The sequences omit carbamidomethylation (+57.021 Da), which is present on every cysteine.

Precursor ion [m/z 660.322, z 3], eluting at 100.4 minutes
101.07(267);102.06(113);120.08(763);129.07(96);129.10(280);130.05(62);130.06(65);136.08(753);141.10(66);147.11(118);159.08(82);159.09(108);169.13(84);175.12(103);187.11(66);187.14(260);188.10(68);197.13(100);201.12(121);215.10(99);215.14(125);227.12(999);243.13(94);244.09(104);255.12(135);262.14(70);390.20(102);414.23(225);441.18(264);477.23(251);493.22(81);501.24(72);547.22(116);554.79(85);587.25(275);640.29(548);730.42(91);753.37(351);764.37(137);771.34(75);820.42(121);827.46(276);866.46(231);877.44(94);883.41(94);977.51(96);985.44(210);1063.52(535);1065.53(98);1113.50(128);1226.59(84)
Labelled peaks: 101.07 -> imm(Q) | 102.06 -> imm(E) | 129.10 -> y1-H2O | 136.08 -> imm(Y) | 147.11 -> y1 | 187.11 -> a2 | 215.10 -> b2 | 262.14 -> y2 | 390.20 -> y3 | 477.23 -> y4 | 493.22 -> b8 2+ | 640.29 -> y5 | 753.37 -> y6 | 866.46 -> y7 | 985.44 -> b8 | 1113.50 -> b9 | 1226.59 -> b10
Rank 1: VDERPCIDQLLYSQDK (0.99)
Elemental formula: C84H135N23O30S; Bond coverage: 9 of 15; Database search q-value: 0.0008; From protein: GDP-fucose protein O-fucosyltransferase 2 (POFUT2, Q9Y2G5); Location: 156-171; Protein's organism: Homo sapiens

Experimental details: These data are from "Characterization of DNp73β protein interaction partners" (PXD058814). The sample was taken from Homo sapiens. Sample conditions: strain: Saos-2; material: cells; genotype: adenoviral overexpression of DNp73beta; extract: co-immunoprecipitate. Protease for the digest: trypsin. The instrument was Q Exactive HF, and the fragmentation method was HCD.